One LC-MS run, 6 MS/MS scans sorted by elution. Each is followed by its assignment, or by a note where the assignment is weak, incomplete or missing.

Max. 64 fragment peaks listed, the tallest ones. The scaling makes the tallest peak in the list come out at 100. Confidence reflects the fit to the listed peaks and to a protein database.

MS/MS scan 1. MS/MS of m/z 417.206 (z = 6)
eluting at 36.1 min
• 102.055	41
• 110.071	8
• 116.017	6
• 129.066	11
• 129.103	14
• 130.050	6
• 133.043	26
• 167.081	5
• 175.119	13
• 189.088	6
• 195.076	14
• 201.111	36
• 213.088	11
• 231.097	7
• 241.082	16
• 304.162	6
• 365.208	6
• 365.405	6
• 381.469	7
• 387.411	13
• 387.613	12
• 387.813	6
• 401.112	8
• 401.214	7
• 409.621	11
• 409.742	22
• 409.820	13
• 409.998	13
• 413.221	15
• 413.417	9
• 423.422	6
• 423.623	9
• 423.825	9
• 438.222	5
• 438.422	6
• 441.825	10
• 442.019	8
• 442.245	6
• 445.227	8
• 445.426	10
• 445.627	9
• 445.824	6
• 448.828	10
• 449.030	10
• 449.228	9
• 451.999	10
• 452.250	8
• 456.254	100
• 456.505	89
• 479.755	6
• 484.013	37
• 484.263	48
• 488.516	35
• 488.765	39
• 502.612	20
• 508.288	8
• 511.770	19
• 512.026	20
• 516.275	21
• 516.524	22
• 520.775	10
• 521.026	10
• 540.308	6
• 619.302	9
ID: EEC[Carbamidomethyl]EEGEIPRPRPRPQHPER
Confidence in the match: 60%
Close rivals: something unlisted (40%)
Precursor neutral mass: 2497.192 Da
Annotated peaks: a(1) (102.055), y(3)^2 (201.111), imm C(cam) (133.043), b(2)-H2O (241.082), y(1) (175.119), imm H (110.071), y(12)^3 (508.288), b(3)-H2O (401.112), y(3) (401.214), a(2) (231.097), y(2) (304.162)

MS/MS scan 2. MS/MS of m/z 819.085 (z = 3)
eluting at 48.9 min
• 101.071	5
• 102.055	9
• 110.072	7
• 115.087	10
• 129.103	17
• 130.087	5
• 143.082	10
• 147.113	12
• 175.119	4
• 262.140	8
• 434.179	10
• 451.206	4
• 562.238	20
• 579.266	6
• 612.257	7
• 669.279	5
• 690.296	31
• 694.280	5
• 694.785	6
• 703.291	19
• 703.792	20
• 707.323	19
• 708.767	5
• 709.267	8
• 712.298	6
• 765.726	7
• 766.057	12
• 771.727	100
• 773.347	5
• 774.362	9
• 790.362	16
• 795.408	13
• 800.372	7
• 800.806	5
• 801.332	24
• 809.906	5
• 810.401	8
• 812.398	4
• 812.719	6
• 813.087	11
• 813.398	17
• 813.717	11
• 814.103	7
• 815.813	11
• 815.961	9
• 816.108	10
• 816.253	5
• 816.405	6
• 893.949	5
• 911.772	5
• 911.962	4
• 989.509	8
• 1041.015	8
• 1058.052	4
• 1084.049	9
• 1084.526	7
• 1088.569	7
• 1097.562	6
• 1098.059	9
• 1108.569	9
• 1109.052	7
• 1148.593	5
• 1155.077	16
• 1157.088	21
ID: AAPTGNERC[Carbamidomethyl]PLTVVQSRNELDK
Confidence in the match: 90%
Close rivals: none
Theoretical neutral mass: 2454.2285 Da | Share of listed intensity explained: 44% | Precursor neutral mass: 2454.233 Da | Order not shown by the fragments: G5-V13, Q15-E19
Annotated peaks: y(20)^3 (771.727), y(20)^2 (1157.088), y(1)-H2O (129.103), precursor-NH3^3 (813.398), b(21)^2 (1155.077), y(21)^3 (795.408), y(1) (147.113), precursor-H2O^3 (813.087), a(2) (115.087), b(2) (143.082), imm E (102.055), b(20)^2 M+1 (1098.059), y(19)^2 (1108.569), y(8) (989.509), y(2) (262.140), b(19)^2 (1041.015), y(9) (1088.569), b(20)^2 (1097.562), y(20)-NH3^2 (1148.593), y(1)-NH3 (130.087), imm Q (101.071), y(18)^2 (1058.052)

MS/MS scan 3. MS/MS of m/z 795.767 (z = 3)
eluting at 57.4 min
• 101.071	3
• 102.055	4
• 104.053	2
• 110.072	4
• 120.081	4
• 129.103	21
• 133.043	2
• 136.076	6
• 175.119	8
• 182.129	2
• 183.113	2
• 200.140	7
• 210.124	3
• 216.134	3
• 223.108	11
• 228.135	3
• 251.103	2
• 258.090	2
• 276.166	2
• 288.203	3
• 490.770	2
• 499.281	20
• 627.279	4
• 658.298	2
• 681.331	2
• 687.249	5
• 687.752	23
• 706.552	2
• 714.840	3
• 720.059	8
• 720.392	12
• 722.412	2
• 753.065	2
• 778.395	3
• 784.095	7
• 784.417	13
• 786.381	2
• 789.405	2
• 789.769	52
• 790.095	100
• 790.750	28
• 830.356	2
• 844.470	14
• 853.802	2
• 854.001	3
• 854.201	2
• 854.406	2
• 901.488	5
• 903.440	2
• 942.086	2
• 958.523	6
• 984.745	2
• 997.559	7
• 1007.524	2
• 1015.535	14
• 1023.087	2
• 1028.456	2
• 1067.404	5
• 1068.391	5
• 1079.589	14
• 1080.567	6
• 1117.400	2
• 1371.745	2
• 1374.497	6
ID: QVKNNNPFSFLVPPKESQRR
Confidence in the match: 90%
Close rivals: none
Theoretical neutral mass: 2384.2713 Da | Share of listed intensity explained: 58% | Precursor neutral mass: 2384.279 Da | Order not shown by the fragments: Q1-V2, P7-F8, S9-V12, P13-R19
Annotated peaks: precursor-NH3^3 (790.095), precursor-H2O^3 (789.769), y(8)^2 (499.281), y(17)^2 (1015.535), y(18)^2 (1079.589), y(14)^2 (844.470), y(18)^3 M+1 (720.392), y(18)^3 (720.059), y(1) (175.119), a(2) (200.140), y(8) (997.559), y(16)^2 (958.523), y(15)^2 (901.488), imm F (120.081), imm E (102.055), b(7)-NH3 (778.395), a(1) (101.071), b(2) (228.135), b(2)-H2O (210.124), b(6)-NH3 (681.331), y(8)-NH3^2 (490.770), y(12)^2 (722.412)

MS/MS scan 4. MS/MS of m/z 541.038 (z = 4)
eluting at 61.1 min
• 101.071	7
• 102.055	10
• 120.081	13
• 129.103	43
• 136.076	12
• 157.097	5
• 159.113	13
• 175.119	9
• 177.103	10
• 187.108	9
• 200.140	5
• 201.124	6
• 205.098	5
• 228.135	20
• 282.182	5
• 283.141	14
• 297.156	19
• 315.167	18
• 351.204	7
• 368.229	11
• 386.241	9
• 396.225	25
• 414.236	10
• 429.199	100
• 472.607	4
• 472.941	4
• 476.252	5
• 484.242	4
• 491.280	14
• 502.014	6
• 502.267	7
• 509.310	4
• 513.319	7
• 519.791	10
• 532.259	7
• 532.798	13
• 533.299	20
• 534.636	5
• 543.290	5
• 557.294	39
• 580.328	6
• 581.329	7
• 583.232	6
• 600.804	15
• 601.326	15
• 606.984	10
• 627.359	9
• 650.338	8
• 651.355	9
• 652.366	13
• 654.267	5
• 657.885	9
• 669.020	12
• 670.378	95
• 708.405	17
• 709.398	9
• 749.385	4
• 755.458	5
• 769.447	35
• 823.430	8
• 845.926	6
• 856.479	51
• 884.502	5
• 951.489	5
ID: GVSVKDYLVDKLRPGDEDR
Confidence in the match: 90%
Close rivals: none
Theoretical neutral mass: 2160.1175 Da | Share of listed intensity explained: 17% | Precursor neutral mass: 2160.123 Da | Order not shown by the fragments: G1-V2, S3-V4, D6-Y7, K11-D18
Annotated peaks: a(2) (129.103), y(10)^2 (600.804), y(17)^3 (669.020), imm Y (136.076), y(15)^3 (606.984), imm E (102.055), y(1) (175.119), y(11)^2 (650.338), y(17)^4 M+1 (502.267), y(14)^2 (845.926), y(17)^4 (502.014), b(2) (157.097), y(9)^2 (543.290), b(7) (749.385)

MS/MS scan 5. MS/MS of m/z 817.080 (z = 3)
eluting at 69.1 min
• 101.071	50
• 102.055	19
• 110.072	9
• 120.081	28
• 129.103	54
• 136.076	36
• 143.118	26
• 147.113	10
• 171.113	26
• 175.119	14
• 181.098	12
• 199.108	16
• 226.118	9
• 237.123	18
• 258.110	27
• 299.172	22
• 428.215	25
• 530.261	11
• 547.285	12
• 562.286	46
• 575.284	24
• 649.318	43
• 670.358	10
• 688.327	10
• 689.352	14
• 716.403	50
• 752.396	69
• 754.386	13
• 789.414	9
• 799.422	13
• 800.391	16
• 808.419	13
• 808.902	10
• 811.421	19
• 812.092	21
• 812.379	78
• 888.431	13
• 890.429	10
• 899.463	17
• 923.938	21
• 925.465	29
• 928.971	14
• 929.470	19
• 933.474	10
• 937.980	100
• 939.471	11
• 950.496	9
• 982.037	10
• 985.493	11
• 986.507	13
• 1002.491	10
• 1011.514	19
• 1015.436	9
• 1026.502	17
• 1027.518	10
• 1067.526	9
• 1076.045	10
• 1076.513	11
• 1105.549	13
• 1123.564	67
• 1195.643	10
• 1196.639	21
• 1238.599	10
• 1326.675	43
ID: GLQEFPPKSNLDPTIYGEQTSK
Confidence in the match: 99%
Close rivals: none
Theoretical neutral mass: 2448.2173 Da | Share of listed intensity explained: 62% | Precursor neutral mass: 2448.218 Da | Order not shown by the fragments: G1-L2, P6-L11, P13-T14, E18-S21
Annotated peaks: y(17)^2 (937.980), y(7) (812.379), y(10) (1123.564), y(1)-H2O (129.103), imm Q (101.071), y(10)^2 (562.286), b(12) (1326.675), y(6) (649.318), imm Y (136.076), y(8) (925.465), imm F (120.081), internal-QE (258.110), b(2) (171.113), a(2) (143.118), b(4) (428.215), b(5) (575.284), b(3) (299.172), b(17)^2 (929.470), imm E (102.055), y(18)^2 (1011.514), internal-PT (199.108), y(17)-H2O^2 (928.971), y(10)-H2O (1105.549), a(5) (547.285), internal-PT-H2O (181.098), y(1) (147.113), y(11) (1238.599), y(19)^2 (1076.045), y(19)-NH3^2 (1067.526)

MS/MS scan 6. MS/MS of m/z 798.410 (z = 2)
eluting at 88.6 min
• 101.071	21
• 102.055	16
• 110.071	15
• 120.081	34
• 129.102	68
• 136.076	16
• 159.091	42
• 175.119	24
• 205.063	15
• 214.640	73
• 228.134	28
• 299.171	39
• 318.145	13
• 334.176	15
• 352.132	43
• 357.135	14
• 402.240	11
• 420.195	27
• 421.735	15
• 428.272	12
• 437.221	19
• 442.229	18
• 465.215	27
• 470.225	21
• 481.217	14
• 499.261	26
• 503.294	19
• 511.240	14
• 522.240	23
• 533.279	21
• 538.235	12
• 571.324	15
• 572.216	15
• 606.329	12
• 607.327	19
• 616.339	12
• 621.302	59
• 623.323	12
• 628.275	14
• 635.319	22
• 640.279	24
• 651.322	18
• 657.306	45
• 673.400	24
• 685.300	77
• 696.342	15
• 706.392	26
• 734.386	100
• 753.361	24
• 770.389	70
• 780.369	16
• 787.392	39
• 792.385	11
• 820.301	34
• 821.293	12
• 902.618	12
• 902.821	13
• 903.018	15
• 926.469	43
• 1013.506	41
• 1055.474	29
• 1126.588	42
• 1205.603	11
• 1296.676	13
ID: DPSGILSPYTYNLR
Confidence in the match: 90%
Close rivals: none
Theoretical neutral mass: 1594.7991 Da | Share of listed intensity explained: 14% | Precursor neutral mass: 1594.805 Da | Order not shown by the fragments: D1-S3, P8-Y11, N12-L13
Annotated peaks: y(7) (926.469), y(9) (1126.588), y(8) (1013.506), y(1) (175.119), b(5) (470.225), a(5) (442.229), imm Y (136.076), b(4) (357.135), y(11) (1296.676), y(3) (402.240)

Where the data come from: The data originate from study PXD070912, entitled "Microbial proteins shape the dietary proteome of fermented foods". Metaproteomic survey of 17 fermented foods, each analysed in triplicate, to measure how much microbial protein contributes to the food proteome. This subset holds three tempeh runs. Sample details: material: tempeh; extract: SDS lysate, S-Trap tryptic peptides. Cleavage enzyme: trypsin. The fragmentation method was HCD, and the measurements were made on Orbitrap Exploris 480.